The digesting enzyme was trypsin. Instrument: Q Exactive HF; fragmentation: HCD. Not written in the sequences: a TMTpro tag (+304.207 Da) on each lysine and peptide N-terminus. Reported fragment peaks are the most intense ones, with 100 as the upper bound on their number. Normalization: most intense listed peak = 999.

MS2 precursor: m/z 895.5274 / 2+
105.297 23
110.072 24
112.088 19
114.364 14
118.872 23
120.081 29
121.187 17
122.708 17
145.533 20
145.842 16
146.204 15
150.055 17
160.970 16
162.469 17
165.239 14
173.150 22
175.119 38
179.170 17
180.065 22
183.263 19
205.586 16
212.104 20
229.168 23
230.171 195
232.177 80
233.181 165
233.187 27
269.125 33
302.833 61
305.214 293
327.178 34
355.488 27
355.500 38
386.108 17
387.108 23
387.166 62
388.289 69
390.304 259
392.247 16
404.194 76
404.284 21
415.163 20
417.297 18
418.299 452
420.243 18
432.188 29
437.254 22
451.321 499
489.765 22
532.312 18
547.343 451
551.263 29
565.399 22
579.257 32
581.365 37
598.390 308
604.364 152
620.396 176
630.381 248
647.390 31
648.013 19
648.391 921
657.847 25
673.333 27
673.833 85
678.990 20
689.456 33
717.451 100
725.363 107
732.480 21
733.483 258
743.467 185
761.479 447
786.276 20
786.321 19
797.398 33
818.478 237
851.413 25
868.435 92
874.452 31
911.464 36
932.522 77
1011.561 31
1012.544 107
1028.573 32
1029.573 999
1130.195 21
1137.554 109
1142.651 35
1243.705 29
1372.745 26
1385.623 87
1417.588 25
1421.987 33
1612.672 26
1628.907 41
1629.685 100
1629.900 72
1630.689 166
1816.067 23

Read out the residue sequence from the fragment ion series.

The precursor at m/z 895.5274, charge 2+, has a neutral mass of 1789.040 Da.

y fragments, read from the C-terminus, starting with one water and one proton (19.018):
y1 451.321: +432.303 = K(+304.21)
y2 598.390: +147.069 = F
y4 818.478: +220.088 = a gap that could be G + Y
y5 932.522: +114.044 = N
y7 1142.651: +210.129 = a gap that could be L/I + P
y8 1243.705: +101.054 = T
y9 1372.745: +129.040 = E
The gap from the last y ion to the whole peptide (MH+) is 417.30, which corresponds to L/I with the terminal +304.21

The b series is read from the N-terminus and starts from a proton (1.007):
b1 418.299: +417.292 = L/I with the terminal +304.21
b2 547.343: +129.044 = E
b3 648.391: +101.048 = T
b4 761.479: +113.088 = L/I

b 761.479 plus y 932.522 differs from the neutral mass plus two protons by 97.05 = P

Reading, N- to C-terminus: LETLPN[220.088 Da]FK (unresolved stretches are given as masses). Any L could be I.

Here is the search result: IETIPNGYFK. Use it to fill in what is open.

220.088: GY, 220.085 by calculation
Peptide mass: 1789.027 Da (calculated).

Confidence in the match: near certain, 99%
Fragment matches:
648.391: b3
451.321: y1
418.299: b1
547.343: b2
761.479: b4
598.390: y2
305.214: intact tag
390.304: a1
733.483: a4
630.381: b3-H2O
818.478: y4
743.467: b4-H2O
620.396: a3
932.522: y5
581.365: y2-NH3
1142.651: y7
269.125: int(PNG)
579.257: int(PNGYF)
432.188: int(PNGY)
1243.705: y8
120.081: immonium F
1372.745: y9
212.104: int(PN)